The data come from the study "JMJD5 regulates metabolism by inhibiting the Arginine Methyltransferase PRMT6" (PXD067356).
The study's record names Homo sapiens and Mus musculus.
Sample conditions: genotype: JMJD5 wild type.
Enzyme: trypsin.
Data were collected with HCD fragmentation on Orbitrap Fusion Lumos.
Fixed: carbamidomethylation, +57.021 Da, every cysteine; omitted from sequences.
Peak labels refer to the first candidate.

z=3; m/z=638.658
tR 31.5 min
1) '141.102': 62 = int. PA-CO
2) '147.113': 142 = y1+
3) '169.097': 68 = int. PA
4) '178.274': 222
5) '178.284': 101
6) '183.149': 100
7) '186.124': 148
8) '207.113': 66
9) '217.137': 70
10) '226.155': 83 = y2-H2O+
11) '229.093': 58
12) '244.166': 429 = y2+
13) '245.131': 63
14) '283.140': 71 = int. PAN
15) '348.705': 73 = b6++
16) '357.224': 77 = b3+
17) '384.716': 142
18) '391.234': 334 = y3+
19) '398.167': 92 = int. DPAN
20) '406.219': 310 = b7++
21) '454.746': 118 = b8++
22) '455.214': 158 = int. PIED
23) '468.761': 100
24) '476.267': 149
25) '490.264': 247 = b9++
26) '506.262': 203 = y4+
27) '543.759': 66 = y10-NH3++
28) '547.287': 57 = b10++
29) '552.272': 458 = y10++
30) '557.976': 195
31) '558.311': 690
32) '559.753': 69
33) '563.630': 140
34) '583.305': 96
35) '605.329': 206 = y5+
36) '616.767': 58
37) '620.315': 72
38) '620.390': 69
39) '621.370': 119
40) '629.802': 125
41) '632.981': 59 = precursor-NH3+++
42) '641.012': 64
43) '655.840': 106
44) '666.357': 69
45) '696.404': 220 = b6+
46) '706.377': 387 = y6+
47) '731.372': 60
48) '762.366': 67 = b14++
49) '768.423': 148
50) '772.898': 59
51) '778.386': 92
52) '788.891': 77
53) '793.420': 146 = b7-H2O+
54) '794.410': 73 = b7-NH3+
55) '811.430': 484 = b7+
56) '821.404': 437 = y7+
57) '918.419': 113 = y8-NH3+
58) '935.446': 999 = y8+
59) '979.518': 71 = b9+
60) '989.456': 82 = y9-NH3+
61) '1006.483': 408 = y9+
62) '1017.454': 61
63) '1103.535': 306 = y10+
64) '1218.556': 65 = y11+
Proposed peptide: (carb)-GKKPIEDPANDTVDFPK - 65%; GKK(carb)PIEDPANDTVDFPK - 15%; another sequence or form - 20%
The doubt is over which residue is modified.
Measured neutral mass: 1912.952 Da